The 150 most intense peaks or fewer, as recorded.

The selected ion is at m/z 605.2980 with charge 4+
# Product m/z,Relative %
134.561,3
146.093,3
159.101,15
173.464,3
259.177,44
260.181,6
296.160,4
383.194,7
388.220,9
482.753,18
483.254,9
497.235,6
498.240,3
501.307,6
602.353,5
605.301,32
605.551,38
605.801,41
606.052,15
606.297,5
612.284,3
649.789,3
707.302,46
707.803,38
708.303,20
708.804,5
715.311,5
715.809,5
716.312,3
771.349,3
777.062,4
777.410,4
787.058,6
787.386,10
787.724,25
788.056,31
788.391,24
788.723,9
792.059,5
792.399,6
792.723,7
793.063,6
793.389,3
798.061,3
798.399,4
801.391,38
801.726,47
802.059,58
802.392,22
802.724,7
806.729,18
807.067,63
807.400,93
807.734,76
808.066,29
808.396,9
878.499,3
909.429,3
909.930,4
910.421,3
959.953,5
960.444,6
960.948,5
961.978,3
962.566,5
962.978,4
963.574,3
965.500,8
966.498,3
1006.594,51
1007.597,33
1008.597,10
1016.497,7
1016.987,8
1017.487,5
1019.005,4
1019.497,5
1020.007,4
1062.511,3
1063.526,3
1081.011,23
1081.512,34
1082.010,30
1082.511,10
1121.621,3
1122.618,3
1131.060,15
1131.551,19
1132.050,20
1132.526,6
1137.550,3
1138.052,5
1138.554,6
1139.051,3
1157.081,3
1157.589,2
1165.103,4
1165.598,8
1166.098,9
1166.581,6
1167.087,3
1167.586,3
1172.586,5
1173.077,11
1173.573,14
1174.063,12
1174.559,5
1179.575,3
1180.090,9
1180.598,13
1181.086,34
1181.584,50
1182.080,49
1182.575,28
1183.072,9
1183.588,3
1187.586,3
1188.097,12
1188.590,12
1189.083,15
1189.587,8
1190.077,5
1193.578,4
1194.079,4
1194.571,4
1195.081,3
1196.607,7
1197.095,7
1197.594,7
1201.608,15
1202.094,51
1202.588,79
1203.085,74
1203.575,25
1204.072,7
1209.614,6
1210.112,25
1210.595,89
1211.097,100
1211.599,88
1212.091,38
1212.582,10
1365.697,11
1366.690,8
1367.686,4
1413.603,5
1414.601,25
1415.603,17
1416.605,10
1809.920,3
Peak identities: 159.101 is z_1 | 296.160 is z_2 | 383.194 is z_3 | 497.235 is z_4 | 649.789 is z_11++ | 1413.603 is z_12 | 707.302 is z_12++ | 771.349 is z_13++ | 909.429 is z_15++ | 959.953 is z_16++ | 1016.497 is z_17++ | 1081.011 is z_18++ | 1137.550 is z_19++ | 146.093 is c_1 | 259.177 is c_2 | 388.220 is c_3 | 501.307 is c_4 | 602.353 is c_5 | 878.499 is c_7 | 1006.594 is c_8 | 1121.621 is c_9 | 1365.697 is c_11 | 961.978 is c_16++ | 1019.005 is c_17++ | 1062.511 is c_18++ | 1131.060 is c_19++ | 498.240 is z_4+H | 612.284 is z_5+H | 1414.601 is z_12+H | 605.301 is prec++++ | 806.729 is prec+++ | 260.181 is c_2 13C | 605.551 is prec++++ 13C | 605.801 is prec++++ 13C2 | 606.052 is prec++++ 13C3 | 707.803 is z_12++ 13C | 708.303 is z_12++ 13C2 | 708.804 is z_12++ 13C3 | 909.930 is z_15++ 13C | 1007.597 is c_8 13C | 1008.597 is c_8 13C2 | 1081.512 is z_18++ 13C | 1082.010 is z_18++ 13C2 | 1082.511 is z_18++ 13C3 | 1122.618 is c_9 13C | 1138.052 is z_19++ 13C | 1138.554 is z_19++ 13C2 | 1139.051 is z_19++ 13C3 | 1366.690 is c_11 13C | 1367.686 is c_11 13C2 | 1415.603 is z_12+H 13C | 1416.605 is z_12+H 13C2
Top hit: QIEITIYKDDEC[Carbamidomethyl]VLANNSHR (0.99)
Bond coverage: 13 of 19; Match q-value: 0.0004; From protein: Dystonin (Dst, Q91ZU6); Location: 899-918; Organism: Mus musculus; Observed mass: 2417.163 Da; Stretches of unproven order: I6-Y7, D10-E11, C12-N16

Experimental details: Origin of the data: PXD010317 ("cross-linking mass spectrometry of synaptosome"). Source organism: Mus musculus. Recorded for this sample: run type: fraction series; strain: C57BL/6; material: cerebellum; extract: synaptosome fraction; treatment: DSSO cross-linking; fraction: SCX fraction 17. Enzyme used for proteolysis: trypsin. Instrument: LTQ Orbitrap Elite (fragmentation by ETD).